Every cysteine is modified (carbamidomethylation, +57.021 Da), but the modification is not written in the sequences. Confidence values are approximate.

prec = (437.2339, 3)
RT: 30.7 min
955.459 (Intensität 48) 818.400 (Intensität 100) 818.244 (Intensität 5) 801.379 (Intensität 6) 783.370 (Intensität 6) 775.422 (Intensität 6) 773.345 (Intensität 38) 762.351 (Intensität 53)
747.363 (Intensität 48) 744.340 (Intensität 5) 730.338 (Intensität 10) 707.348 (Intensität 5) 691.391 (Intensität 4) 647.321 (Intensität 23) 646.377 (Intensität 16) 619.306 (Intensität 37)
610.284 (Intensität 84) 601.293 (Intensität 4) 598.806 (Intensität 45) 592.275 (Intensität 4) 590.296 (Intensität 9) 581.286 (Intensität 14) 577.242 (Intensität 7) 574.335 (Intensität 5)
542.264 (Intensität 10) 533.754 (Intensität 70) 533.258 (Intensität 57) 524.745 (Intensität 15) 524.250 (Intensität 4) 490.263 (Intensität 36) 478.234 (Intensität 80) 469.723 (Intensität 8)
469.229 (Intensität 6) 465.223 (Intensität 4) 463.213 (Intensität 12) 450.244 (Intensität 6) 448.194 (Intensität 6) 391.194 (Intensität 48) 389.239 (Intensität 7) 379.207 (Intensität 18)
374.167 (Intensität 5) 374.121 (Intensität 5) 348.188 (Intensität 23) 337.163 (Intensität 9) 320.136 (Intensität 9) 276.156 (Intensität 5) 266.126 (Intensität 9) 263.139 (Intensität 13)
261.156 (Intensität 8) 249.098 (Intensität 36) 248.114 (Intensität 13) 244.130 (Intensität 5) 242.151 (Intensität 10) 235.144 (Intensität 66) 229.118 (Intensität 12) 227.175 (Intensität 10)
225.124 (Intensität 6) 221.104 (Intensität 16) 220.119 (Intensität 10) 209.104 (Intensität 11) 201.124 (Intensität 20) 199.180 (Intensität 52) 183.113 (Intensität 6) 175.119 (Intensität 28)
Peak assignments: 175.12 (y1+ +R); 391.19 (y3+ +SE); 490.26 (y4+ +V); 619.31 (y5+ +E); 747.36 (y6+ +Q); 818.40 (y7+ +A); 955.46 (y8+ +H); 478.23 (y8++); 542.26 (y9++ +Q); 598.81 (y10++ +L); 227.18 (b2+ +IL); 691.39 (b6+); 374.17 (y3-NH3+); 601.29 (y5-H2O+); 730.34 (y6-NH3+); 801.38 (y7-NH3+); 469.23 (y8-H2O++); 469.72 (y8-NH3++); 533.26 (y9-H2O++); 533.75 (y9-NH3++); 590.30 (y10-NH3++); 199.18 (a2+); 201.12 (int EV-CO); 209.10 (int HA); 229.12 (int EV); 242.15 (int LQ); 266.13 (int QH); 337.16 (int QHA); 379.21 (int LQH); 450.24 (int LQHA); 465.22 (int QHAQ)
Potential peptides:
#1 ILQHAQEVSER | firm, 99%
Modifications: none
Calculated monoisotopic mass: 1308.6786 Da
Mass error: +1.0 ppm
Share of listed intensity explained: 60%
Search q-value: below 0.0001
Order not shown by the fragments: S9-E10
Apparently also in the isolation window: VYFDSNK (2+, m/z 436.71): 261.16 (y2+); 263.14 (b2+); 348.19 (y3+); 463.21 (y4+); 610.28 (y5+); 773.35 (y6+)

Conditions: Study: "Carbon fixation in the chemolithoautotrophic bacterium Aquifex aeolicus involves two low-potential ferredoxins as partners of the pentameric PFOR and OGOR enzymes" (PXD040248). The sample was prepared from Aquifex aeolicus. Experimental condition: strain: VF5; material: cells; medium: SME mineral medium with thiosulfate under H2/CO2; time: late exponential phase; extract: total protein extract (5% SDS), S-Trap digestion. Proteolysis: trypsin. Note that the data were acquired on Q Exactive with HCD fragmentation.